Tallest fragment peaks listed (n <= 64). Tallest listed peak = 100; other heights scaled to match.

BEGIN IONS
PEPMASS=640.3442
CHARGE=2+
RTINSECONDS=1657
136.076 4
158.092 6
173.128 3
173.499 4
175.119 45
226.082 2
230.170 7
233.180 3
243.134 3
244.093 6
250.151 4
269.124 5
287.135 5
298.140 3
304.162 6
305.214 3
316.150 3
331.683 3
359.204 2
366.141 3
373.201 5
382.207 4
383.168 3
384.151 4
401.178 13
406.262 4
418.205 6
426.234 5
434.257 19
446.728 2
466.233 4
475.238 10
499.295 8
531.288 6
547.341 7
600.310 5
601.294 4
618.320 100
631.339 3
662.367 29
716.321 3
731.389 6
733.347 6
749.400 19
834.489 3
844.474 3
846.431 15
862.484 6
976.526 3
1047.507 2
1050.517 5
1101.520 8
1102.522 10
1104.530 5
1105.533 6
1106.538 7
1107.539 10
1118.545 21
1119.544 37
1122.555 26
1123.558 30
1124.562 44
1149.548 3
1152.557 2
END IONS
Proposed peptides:
1. [TMTpro]-EIDSLNER 0.99
Mods: a TMTpro tag on the N-terminus
Backbone bonds with an ion: 7 of 7
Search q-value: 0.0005
Measured neutral mass: 1278.674 Da
Residues the ladder does not order: none
Identified fragments:
m/z 175.119: y1
m/z 304.162: y2
m/z 418.205: y3
m/z 531.288: y4
m/z 618.320: y5
m/z 733.347: y6
m/z 846.431: y7
m/z 434.257: b1
m/z 547.341: b2
m/z 662.367: b3
m/z 749.400: b4
m/z 862.484: b5
m/z 976.526: b6
m/z 158.092: y1-17
m/z 287.135: y2-17
m/z 401.178: y3-17
m/z 600.310: y5-18
m/z 601.294: y5-17
m/z 716.321: y6-17
m/z 731.389: b4-18
m/z 844.474: b5-18
m/z 406.262: a1
m/z 834.489: a5
m/z 631.339: precursor-18^2
m/z 226.082: NE-18 internal
m/z 244.093: NE internal
m/z 298.140: IDS-18 internal
m/z 316.150: IDS internal
m/z 305.214: whole tag

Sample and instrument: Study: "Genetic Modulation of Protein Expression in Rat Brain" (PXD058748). Sample: Rattus norvegicus. Experimental condition: material: whole brain. Enzymatic digestion was performed using trypsin. Fragment spectra were generated by HCD and measured on Orbitrap Fusion.